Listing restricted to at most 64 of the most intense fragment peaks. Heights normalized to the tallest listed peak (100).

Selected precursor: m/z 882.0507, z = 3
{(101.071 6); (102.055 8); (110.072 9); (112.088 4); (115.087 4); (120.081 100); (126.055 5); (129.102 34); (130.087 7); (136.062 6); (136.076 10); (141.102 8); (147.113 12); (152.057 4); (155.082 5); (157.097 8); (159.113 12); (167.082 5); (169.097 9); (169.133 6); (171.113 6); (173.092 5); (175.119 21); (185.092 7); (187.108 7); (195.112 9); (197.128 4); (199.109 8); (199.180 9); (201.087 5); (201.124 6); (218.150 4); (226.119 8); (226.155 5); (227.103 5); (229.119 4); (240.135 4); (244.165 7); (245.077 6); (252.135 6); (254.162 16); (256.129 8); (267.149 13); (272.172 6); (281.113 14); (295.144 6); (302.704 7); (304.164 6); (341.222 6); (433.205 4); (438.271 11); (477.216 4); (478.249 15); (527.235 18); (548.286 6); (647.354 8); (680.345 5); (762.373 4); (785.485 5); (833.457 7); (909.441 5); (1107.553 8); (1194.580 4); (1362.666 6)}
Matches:
  RPS[Phospho]LNHANT[Phospho]MPASPTFDVAASGSR: probable
Formula: C104H168N34O41P2S | Observed mass: 2643.130 Da | Residues whose order the peaks leave open: R1-P2, S3-M10, P11-A12, P14-T15, A19-S23
Annotated peaks:
ion	m/z
imm(H)	110.07
imm(R-NH3)	112.09
imm(F)	120.08
y1	175.12
b2	254.16
int(PAS)	256.13
b9-H3PO4 2+	527.24
y6	548.29
y7	647.35
y8	762.37
y9	909.44
y11	1107.55
y12	1194.58
y14	1362.67

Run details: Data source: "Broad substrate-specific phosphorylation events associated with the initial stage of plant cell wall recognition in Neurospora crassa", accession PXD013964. Sample source (organism): Neurospora crassa. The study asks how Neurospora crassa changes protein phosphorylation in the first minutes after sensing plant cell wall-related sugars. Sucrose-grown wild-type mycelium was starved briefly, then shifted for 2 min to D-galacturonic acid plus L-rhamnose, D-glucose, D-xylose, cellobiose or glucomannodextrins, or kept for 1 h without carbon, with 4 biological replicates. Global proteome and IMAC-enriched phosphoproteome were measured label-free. Experimental condition: strain: FGSC 2489; genotype: wild type; medium: Vogel's salts, pre-grown on 2% sucrose; treatment: D-glucose; dose: 2 mM; time: 2 minute; extract: IMAC phosphopeptide enrichment. Digested with trypsin. The mass spectrometer was Q Exactive.